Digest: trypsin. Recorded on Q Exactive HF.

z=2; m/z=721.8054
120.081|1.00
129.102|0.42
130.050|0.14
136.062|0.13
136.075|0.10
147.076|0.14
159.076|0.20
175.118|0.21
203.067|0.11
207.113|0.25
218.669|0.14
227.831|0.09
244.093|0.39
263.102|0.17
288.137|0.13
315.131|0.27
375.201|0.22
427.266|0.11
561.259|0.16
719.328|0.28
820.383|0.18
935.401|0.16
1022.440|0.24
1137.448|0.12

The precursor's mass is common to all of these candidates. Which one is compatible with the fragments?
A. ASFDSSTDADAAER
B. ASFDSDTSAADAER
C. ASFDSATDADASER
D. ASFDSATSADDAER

B, sequence ASFDSDTSAADAER.

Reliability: 99%
Ion assignments: 120.081 imm F | 159.076 b2 | 175.118 y1 | 203.067 int(DS) | 263.102 int(FD) | 288.137 b3-H2O | 375.201 y3 | 561.259 y5 | 719.328 y7 | 820.383 y8 | 935.401 y9 | 1022.440 y10 | 1137.448 y11